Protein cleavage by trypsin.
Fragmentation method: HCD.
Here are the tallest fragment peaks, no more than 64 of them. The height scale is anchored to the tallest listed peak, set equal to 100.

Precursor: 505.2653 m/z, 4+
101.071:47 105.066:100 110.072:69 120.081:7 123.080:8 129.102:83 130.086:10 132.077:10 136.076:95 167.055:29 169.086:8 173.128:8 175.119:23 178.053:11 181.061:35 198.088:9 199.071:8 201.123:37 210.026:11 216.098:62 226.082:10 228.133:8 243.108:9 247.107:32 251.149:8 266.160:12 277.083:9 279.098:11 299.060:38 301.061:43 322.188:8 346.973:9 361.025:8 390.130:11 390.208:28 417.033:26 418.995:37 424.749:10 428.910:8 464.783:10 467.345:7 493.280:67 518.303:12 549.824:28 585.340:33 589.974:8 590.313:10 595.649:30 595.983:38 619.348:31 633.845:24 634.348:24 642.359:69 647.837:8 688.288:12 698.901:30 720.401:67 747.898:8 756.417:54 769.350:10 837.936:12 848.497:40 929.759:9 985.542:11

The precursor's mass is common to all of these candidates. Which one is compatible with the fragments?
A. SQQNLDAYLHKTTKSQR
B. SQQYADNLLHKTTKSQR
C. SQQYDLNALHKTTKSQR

Answer: C

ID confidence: 0.99
Labelled peaks:
175.119  y1
390.208  y3
518.303  y4
619.348  y5
720.401  y6
848.497  y7
424.749  y7^2
985.542  y8
493.280  y8^2
549.824  y9^2
585.340  y10^2
642.359  y11^2
698.901  y12^2
756.417  y13^2
837.936  y14^2
216.098  b2
633.845  y11-17^2
747.898  y13-17^2
198.088  b2-18
199.071  b2-17
228.133  LN internal
251.149  LH internal
266.160  HK internal
279.098  YD internal
322.188  ALH internal
101.071  imm(Q)
110.072  imm(H)
136.076  imm(Y)
634.348  y11-17^2 isotope